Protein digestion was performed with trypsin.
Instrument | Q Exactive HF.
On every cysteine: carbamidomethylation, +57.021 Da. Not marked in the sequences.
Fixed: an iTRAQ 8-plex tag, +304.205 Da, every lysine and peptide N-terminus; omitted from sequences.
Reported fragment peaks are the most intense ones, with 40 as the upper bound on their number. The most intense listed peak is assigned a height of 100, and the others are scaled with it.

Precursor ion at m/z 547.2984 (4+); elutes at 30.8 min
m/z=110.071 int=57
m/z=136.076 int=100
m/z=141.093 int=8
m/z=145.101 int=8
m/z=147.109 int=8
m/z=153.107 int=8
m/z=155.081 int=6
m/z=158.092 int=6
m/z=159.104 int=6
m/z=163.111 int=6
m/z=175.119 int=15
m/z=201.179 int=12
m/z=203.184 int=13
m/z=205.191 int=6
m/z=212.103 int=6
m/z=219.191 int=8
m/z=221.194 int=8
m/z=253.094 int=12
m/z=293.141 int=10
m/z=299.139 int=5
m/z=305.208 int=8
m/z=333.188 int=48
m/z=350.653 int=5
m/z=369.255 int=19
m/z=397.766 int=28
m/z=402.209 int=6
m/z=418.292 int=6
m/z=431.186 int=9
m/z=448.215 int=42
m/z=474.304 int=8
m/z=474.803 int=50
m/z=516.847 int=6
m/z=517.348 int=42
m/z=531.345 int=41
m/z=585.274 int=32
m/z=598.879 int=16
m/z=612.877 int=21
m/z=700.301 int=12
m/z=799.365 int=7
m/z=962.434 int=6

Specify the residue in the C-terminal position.
Arginine (R)

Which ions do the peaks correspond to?
y1 at 175.12; y3 at 333.19; y4 at 448.22; y5 at 585.27; y5²⁺ at 293.14; y6 at 700.30; y6²⁺ at 350.65; y7 at 799.37; y8 at 962.43; b1²⁺ at 369.26; b2²⁺ at 397.77; b4²⁺ at 474.80; b5²⁺ at 531.35; b6²⁺ at 612.88; y1-NH3 at 158.09; y4-NH3 at 431.19; internal-GP at 155.08; internal-GPG at 212.10; internal-DH at 253.09; Imm-H at 110.07; Imm-Y at 136.08

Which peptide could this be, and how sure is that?
KGPGLYYVDHN(deam)GTR (confidence 0.99)